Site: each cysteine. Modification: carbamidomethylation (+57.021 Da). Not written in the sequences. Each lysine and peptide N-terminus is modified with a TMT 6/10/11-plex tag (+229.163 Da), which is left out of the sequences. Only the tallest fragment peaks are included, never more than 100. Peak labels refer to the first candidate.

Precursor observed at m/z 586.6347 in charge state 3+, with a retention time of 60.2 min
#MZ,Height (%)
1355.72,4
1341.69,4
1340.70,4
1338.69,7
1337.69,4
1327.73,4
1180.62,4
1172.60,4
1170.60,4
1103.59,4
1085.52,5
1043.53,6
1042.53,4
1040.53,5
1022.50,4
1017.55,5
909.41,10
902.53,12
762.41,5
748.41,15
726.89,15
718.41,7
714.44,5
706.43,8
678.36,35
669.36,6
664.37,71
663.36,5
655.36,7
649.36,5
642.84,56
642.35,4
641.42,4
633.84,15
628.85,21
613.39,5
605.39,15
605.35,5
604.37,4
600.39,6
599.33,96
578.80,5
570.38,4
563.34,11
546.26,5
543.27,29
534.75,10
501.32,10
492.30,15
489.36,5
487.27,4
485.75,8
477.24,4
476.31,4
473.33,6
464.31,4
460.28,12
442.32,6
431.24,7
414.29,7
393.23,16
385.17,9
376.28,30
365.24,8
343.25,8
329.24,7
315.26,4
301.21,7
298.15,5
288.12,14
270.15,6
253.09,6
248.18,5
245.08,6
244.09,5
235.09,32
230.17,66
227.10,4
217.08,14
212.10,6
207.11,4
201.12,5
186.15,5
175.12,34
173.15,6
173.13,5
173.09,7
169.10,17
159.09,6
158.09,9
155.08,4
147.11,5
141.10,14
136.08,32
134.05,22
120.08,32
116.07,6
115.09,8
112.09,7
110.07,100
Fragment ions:
imm. R-NH3 112.09
y1 134.05
imm. Y 136.08
y2-H2O 217.08
intact tag 230.17
y2 235.09
int PAT 270.15
y3-H2O 288.12
a1 365.24
y4-H2O 385.17
b1 393.23
b6²⁺ 460.28
a2 464.31
b2 492.30
b8²⁺ 599.33
b3 605.39
b9-H2O²⁺ 633.84
b9²⁺ 642.84
b10-H2O²⁺ 669.36
b10²⁺ 678.36
b4 706.43
b11²⁺ 726.89
b12²⁺ 762.41
b6-NH3 902.53
b8-NH3 1180.62
a10 1327.73
b10-NH3 1338.69
b10 1355.72
Interpretation: YVLTGRYDSAPATD
Estimated confidence: very strong
Modifications: only the fixed ones; Matched intensity: 43%; Backbone bonds with an ion: 11 of 13; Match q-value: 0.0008; Protein match: Streptavidin (P22629); Residues: 78-91; Precursor neutral mass: 1756.882 Da

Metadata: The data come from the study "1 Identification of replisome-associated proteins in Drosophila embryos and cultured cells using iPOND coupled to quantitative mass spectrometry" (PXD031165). Species: Drosophila melanogaster. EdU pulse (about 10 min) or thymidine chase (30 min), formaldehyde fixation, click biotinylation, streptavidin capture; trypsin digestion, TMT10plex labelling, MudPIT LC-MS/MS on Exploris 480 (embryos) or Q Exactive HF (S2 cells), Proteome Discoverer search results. Recorded for this sample: extract: iPOND streptavidin pull-down of EdU-labelled nascent chromatin; multiplexed conditions: EdU pulse and thymidine chase replicates. The enzyme used for digestion was trypsin. Fragmentation method: HCD.